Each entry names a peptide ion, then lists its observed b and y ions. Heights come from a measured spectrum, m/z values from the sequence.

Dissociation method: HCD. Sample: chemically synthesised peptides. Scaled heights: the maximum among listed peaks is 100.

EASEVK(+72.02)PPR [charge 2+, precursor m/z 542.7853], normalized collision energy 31
175.119 22% "y1"
201.087 6% "b2"
272.172 9% "y2"
285.174 1% "y4++"
288.119 100% "b3"
334.708 2% "y5++"
369.224 37% "y3"
417.162 3% "b4"
442.745 1% "y7++"
569.341 19% "y4"
668.409 10% "y5"
716.346 1% "b6"
797.452 4% "y6"
813.399 1% "b7"
884.484 13% "y7"

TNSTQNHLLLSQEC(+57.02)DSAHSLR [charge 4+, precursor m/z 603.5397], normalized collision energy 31
175.119 44% "y1"
216.098 100% "b2"
256.651 7% "y4++"
288.203 17% "y2"
292.169 4% "y5++"
303.130 11% "b3"
335.685 12% "y6++"
375.235 51% "y3"
393.199 13% "y7++"
430.523 1% "y11+++"
448.715 1% "b8++"
473.214 21% "y8++"
512.294 41% "y4"
537.735 22% "y9++"
561.799 3% "b10++"
583.331 21% "y5"
601.765 10% "y10++"
605.315 1% "b11++"
645.281 48% "y11++"
646.279 15% "b6"
669.344 2% "b12++"
670.363 29% "y6"
701.823 30% "y12++"
703.676 13% "y18+++"
732.687 33% "y19+++"
758.365 24% "y13++"
770.701 9% "y20+++"
783.338 5% "b7"
785.390 21% "y7"
814.907 8% "y14++"
883.436 4% "y15++"
896.422 2% "b8"
940.458 3% "y16++"
945.421 47% "y8"
1009.506 1% "b9"
1062.474 2% "b19++"
1074.463 29% "y9"
1098.527 2% "y19++"
1122.590 1% "b10"
1202.522 6% "y10"
1209.622 1% "b11"
1289.554 12% "y11"
1402.638 3% "y12"
1515.722 2% "y13"

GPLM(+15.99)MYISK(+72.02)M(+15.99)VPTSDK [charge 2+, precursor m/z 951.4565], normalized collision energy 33
147.113 9% "y1"
155.081 20% "b2"
262.140 3% "y2"
268.166 20% "b3"
349.172 14% "y3"
415.201 16% "b4"
450.219 6% "y4"
546.241 5% "b5"
547.272 100% "y5"
646.341 12% "y6"
709.305 5% "b6"
793.376 7% "y7"
822.389 5% "b7"
993.492 4% "y8"
1080.524 25% "y9"
1193.608 16% "y10"
1356.672 12% "y11"
1487.712 5% "y12"

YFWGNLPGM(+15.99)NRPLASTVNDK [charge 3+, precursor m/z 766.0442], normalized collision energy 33
147.113 16% "y1"
262.140 17% "y2"
311.139 22% "b2"
376.183 29% "y3"
475.251 7% "y4"
554.240 9% "b4"
576.299 4% "y5"
663.331 7% "y6"
681.346 2% "y12++"
709.856 6% "y13++"
734.368 5% "y7"
758.383 100% "y14++"
781.367 4% "b6"
814.925 15% "y15++"
871.946 10% "y16++"
878.420 4% "b7"
900.457 43% "y17++"
944.505 7% "y9"
993.497 23% "y18++"
1418.706 2% "y13"
1515.758 13% "y14"

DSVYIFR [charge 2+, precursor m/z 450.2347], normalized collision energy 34
175.119 32% "y1"
203.066 15% "b2"
299.671 1% "y4++"
302.135 2% "b3"
322.187 17% "y2"
435.271 34% "y3"
598.335 100% "y4"
697.403 23% "y5"

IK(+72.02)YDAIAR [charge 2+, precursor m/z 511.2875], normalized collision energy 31
175.119 19% "y1"
246.156 7% "y2"
314.207 24% "b2"
359.240 3% "y3"
430.277 27% "y4"
454.745 11% "y7++"
477.271 3% "b3"
545.304 25% "y5"
592.298 1% "b4"
663.335 2% "b5"
708.367 100% "y6"
908.484 29% "y7"

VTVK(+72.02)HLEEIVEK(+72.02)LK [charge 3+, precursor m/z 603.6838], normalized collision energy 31
147.113 48% "y1"
201.123 94% "b2"
260.197 4% "y2"
319.187 29% "b5++"
460.313 39% "y3"
504.772 29% "b8++"
589.356 91% "y4"
655.372 52% "y10++"
688.424 68% "y5"
750.451 2% "b6"
755.430 42% "y11++"
801.508 44% "y6"
804.964 31% "y12++"
855.488 100% "y13++"
879.493 28% "b7"
930.551 36% "y7"
1008.536 69% "b8"
1059.593 66% "y8"
1121.620 21% "b9"
1172.677 18% "y9"
1309.736 15% "y10"
1509.852 8% "y11"

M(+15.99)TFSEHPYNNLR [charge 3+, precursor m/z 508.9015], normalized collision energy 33
175.119 13% "y1"
249.090 3% "b2"
288.203 2% "y2"
340.180 1% "y5++"
388.706 25% "y6++"
396.159 1% "b3"
402.246 3% "y3"
457.236 13% "y7++"
483.191 1% "b4"
516.289 15% "y4"
521.757 1% "y8++"
565.273 20% "y9++"
612.233 3% "b5"
638.807 19% "y10++"
679.352 19% "y5"
689.331 5% "y11++"
749.292 1% "b6"
776.405 100% "y6"
913.464 8% "y7"
1042.506 2% "y8"
1129.538 2% "y9"

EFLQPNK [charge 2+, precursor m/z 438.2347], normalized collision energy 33
147.113 16% "y1"
261.156 24% "y2"
277.118 7% "b2"
300.179 1% "y5++"
358.208 100% "y3"
390.202 1% "b3"
486.267 5% "y4"
599.351 9% "y5"
746.420 1% "y6"

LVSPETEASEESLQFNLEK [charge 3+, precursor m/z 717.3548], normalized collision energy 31
147.113 84% "y1"
213.160 68% "b2"
276.155 32% "y2"
300.192 56% "b3"
389.239 26% "y3"
389.708 3% "y6++"
397.245 7% "b4"
446.250 28% "y7++"
489.766 2% "y8++"
503.282 75% "y4"
526.287 16% "b5"
650.351 100% "y5"
756.377 20% "b7"
778.409 71% "y6"
827.415 47% "b8"
891.493 16% "y7"
914.447 10% "b9"
925.936 5% "y16++"
969.452 2% "y17++"
978.525 43% "y8"
1018.987 6% "y18++"
1043.489 5% "b10"
1107.568 17% "y9"
1172.532 4% "b11"
1236.611 12% "y10"
1323.643 6% "y11"
1394.680 8% "y12"
1523.722 1% "y13"
1624.770 1% "y14"
1753.813 1% "y15"

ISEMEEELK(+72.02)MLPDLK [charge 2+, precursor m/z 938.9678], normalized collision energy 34
147.113 29% "y1"
201.123 17% "b2"
260.197 46% "y2"
330.166 16% "b3"
375.224 5% "y3"
472.277 100% "y4"
585.361 22% "y5"
716.401 13% "y6"
865.915 8% "b14++"
916.517 14% "y7"
1287.687 14% "y10"
1416.729 8% "y11"

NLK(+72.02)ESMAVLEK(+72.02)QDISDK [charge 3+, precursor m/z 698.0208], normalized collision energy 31
147.113 48% "y1"
175.090 1% "y3++"
228.134 14% "b2"
262.140 37% "y2"
279.150 1% "b4++"
322.666 3% "b5++"
349.172 100% "y3"
353.174 2% "y6++"
388.186 7% "b6++"
423.705 8% "b7++"
428.250 55% "b3"
453.232 38% "y7++"
462.256 46% "y4"
473.239 6% "b8++"
517.754 2% "y8++"
557.293 32% "b4"
574.296 31% "y9++"
577.283 67% "y5"
623.830 3% "y10++"
644.325 22% "b5"
659.348 6% "y11++"
694.361 4% "b11++"
705.341 75% "y6"
775.365 27% "b6"
846.403 70% "b7"
872.445 1% "b14++"
905.457 88% "y7"
945.471 33% "b8"
989.506 2% "y16++"
1034.500 93% "y8"
1058.555 2% "b9"
1147.584 70% "y9"
1187.598 1% "b10"
1246.652 13% "y10"
1630.799 1% "b13"

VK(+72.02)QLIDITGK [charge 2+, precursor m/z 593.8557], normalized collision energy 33
147.113 12% "y1"
204.134 34% "y2"
300.192 92% "b2"
305.182 66% "y3"
418.266 38% "y4"
428.250 33% "b3"
444.263 1% "y8++"
533.293 53% "y5"
541.334 10% "b4"
544.322 30% "y9++"
646.377 57% "y6"
654.419 2% "b5"
759.461 83% "y7"
769.445 5% "b6"
887.520 100% "y8"
1087.636 22% "y9"

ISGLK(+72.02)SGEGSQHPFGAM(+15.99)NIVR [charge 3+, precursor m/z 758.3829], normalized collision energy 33
175.119 32% "y1"
201.123 16% "b2"
258.145 33% "b3"
358.203 7% "b7++"
371.229 19% "b4"
510.768 11% "y9++"
579.298 7% "y10++"
648.350 6% "y5"
715.354 18% "y13++"
776.408 25% "y7"
779.875 7% "y14++"
808.386 28% "y15++"
851.902 72% "y16++"
923.477 9% "y8"
943.939 4% "b18++"
951.960 37% "y17++"
1008.502 9% "y18++"
1020.530 100% "y9"
1037.013 18% "y19++"
1080.529 17% "y20++"
1157.588 11% "y10"